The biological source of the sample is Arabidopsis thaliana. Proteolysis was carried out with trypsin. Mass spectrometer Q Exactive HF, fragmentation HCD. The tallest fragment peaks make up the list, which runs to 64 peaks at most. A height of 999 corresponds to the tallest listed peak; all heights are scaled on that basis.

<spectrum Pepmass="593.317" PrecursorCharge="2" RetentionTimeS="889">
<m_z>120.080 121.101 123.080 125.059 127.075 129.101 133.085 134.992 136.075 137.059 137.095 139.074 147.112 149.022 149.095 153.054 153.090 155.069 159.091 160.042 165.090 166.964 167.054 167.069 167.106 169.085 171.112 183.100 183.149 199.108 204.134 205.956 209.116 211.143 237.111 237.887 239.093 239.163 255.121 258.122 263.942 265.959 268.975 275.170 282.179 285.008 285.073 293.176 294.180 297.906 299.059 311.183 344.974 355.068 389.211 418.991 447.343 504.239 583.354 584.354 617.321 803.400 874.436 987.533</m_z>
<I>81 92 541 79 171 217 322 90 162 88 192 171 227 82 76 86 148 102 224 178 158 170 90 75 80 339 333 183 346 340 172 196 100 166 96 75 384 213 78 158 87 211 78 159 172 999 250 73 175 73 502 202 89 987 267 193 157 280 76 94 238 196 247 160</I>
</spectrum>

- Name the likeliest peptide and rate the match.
    TPLAWIDNAGK 0.99

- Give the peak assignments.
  {"y1-H2O": 129.101, "y1": 147.112, "immonium W": 159.091, "a2": 171.112, "b2": 199.108, "y2": 204.134, "y3": 275.170, "int(PLA)": 282.179, "b3-H2O": 294.180, "y4": 389.211, "y5": 504.239, "y6": 617.321, "y7": 803.400, "y8": 874.436, "y9": 987.533}